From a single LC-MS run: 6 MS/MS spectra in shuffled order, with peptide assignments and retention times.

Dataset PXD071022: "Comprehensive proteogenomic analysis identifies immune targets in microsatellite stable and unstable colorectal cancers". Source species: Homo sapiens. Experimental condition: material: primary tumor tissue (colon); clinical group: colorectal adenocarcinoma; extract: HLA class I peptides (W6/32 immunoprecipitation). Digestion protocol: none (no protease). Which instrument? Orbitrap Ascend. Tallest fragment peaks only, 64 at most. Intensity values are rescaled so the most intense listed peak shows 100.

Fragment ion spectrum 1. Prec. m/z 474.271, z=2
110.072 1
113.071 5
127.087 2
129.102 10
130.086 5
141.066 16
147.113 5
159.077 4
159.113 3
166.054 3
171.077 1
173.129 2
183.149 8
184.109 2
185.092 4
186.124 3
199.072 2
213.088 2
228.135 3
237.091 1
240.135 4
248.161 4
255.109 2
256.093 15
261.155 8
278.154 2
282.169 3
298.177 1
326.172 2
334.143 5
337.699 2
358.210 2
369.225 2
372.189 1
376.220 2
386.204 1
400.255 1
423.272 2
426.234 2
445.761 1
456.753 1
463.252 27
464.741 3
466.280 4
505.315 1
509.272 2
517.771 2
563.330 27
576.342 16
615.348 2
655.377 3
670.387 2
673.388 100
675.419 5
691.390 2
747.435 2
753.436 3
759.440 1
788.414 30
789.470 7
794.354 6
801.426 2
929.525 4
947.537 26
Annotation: 147.113 = y1, 278.154 = y2, 505.315 = y4, 675.419 = y6, 789.470 = y7, 445.761 = y8(2+), 159.077 = b2, 372.189 = b4, 670.387 = b7, 801.426 = b8, 129.102 = y1-H2O, 130.086 = y1-NH3, 141.066 = b2-H2O, 255.109 = b3-H2O, 256.093 = b3-NH3, 947.537 = p
Assignment: GTNVAKVMK (confident)
Probably mixed in: GTDPISQTK, 2+, precursor 473.75. Ions: 248.161 = y2, 376.220 = y3, 463.252 = y4, 673.388 = y6, 788.414 = y7
RT: 20.9 min

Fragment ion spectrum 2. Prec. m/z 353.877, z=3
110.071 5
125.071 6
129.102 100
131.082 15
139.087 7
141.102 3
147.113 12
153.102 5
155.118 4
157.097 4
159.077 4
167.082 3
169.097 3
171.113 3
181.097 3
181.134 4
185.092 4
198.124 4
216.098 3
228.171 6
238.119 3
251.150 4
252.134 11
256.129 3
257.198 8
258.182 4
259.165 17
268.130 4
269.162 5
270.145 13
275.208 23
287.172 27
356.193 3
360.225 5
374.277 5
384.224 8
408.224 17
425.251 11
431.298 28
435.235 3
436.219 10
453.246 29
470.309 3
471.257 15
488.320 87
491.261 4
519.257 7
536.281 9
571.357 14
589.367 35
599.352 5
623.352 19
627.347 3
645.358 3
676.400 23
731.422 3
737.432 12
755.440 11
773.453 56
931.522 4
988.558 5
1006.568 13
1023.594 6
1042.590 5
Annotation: 147.113 = y1, 275.208 = y2, 374.277 = y3, 431.298 = y4, 488.320 = y5, 589.367 = y6, 676.400 = y7, 773.453 = y8, 931.522 = y10, 287.172 = b3, 384.224 = b4, 471.257 = b5, 129.102 = y1-H2O, 257.198 = y2-H2O, 258.182 = y2-NH3, 571.357 = y6-H2O, 755.440 = y8-H2O, 198.124 = b2-H2O, 269.162 = b3-H2O, 270.145 = b3-NH3, 453.246 = b5-H2O, 131.082 = internal SA-CO, 141.102 = internal AP-CO, 157.097 = internal GV, 159.077 = internal SA, 167.082 = internal PS-H2O, 169.097 = internal AP, 185.092 = internal PS, 216.098 = internal TGG, 228.171 = internal VK, 238.119 = internal SAP-H2O, 256.129 = internal SAP
Assignment: KSAPSTGGVKK (confident)
RT: 8.7 min

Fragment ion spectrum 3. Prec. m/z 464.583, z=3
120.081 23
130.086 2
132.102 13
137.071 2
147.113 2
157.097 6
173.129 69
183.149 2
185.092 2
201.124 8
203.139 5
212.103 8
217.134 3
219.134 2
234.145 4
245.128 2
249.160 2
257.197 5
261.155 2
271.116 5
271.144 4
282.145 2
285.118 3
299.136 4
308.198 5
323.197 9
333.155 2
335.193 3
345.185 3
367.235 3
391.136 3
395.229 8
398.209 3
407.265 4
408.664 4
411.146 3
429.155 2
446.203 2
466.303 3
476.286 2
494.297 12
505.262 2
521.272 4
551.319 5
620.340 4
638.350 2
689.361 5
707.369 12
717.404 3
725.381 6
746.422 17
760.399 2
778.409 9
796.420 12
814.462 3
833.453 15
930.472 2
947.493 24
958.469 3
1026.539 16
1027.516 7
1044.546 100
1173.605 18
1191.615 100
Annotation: 147.113 = y1, 234.145 = y2, 335.193 = y3, 521.272 = y4, 746.422 = y6, 833.453 = y7, 947.493 = y8, 1044.546 = y9, 1191.615 = y10, 201.124 = b2, 130.086 = y1-NH3, 930.472 = y8-NH3, 1026.539 = y9-H2O, 1027.516 = y9-NH3, 1173.605 = y10-H2O, 173.129 = a2, 212.103 = internal PN, 217.134 = internal FP-CO, 245.128 = internal FP, 299.136 = internal PNS, 446.203 = internal FPNS, 120.081 = imm F
Assignment: SLFPNSPKWTSK (confident)
Probably mixed in: SPPLVGSSAL, 2+, precursor 464.26. Ions: 132.102 = y1, 185.092 = b2, 203.139 = y2, 282.145 = b3, 395.229 = b4, 494.297 = b5, 551.319 = b6, 638.350 = b7, 725.381 = b8, 796.420 = b9
RT: 71.3 min

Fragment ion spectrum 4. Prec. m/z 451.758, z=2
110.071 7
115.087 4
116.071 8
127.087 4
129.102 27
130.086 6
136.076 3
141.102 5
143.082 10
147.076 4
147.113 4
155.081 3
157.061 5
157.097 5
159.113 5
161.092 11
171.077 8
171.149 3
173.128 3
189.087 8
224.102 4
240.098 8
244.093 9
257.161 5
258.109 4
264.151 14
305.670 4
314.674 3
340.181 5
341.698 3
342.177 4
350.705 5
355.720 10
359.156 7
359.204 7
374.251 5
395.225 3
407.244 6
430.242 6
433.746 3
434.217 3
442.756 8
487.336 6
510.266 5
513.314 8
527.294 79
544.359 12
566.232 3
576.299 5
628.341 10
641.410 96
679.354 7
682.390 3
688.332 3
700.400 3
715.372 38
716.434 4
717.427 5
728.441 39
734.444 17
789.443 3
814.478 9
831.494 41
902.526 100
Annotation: 147.113 = y1, 374.251 = y3, 487.336 = y4, 544.359 = y5, 641.410 = y6, 728.441 = y7, 359.156 = b4, 129.102 = y1-H2O, 130.086 = y1-NH3, 355.720 = y7-H2O(2+), 157.061 = b2-H2O, 244.093 = b3-H2O, 147.076 = a2, 442.756 = p-H2O(2+)
Assignment: SSSPGLARK (confident)
RT: 11.8 min

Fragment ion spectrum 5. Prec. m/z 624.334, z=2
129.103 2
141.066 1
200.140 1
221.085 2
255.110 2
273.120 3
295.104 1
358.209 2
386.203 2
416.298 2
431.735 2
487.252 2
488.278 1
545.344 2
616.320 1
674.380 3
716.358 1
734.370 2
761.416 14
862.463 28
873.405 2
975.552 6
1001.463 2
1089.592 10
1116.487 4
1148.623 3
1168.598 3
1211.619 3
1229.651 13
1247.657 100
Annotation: 416.298 = y3, 545.344 = y4, 674.380 = y5, 761.416 = y6, 862.463 = y7, 431.735 = y7(2+), 975.552 = y8, 488.278 = y8(2+), 1089.592 = y9, 273.120 = b3, 386.203 = b4, 487.252 = b5, 129.103 = y1-H2O, 141.066 = b2-H2O, 255.110 = b3-H2O, 358.209 = a4, 1247.657 = p
Assignment: GTNLTSEELRK (confident)
RT: 32.5 min

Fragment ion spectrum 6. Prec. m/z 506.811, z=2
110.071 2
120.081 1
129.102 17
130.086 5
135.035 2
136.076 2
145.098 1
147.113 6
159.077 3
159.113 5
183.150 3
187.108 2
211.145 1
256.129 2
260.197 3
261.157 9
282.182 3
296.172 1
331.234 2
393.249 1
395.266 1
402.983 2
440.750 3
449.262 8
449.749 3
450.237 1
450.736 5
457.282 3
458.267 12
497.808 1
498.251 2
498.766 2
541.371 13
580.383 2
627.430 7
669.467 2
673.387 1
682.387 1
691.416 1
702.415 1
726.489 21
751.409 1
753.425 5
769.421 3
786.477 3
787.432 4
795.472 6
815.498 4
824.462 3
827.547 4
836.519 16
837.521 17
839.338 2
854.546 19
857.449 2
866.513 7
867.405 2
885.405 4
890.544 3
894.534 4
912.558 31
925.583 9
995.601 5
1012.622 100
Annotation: 147.113 = y1, 260.197 = y2, 331.234 = y3, 541.371 = y5, 669.467 = y6, 726.489 = y7, 854.546 = y8, 925.583 = y9, 159.077 = b2, 682.387 = b7, 753.425 = b8, 866.513 = b9, 129.102 = y1-H2O, 130.086 = y1-NH3, 837.521 = y8-NH3, 497.808 = p-H2O(2+), 1012.622 = p, 282.182 = internal PLA, 395.266 = internal PLAL
Assignment: SAQGKPLALK (confident)
RT: 25.5 min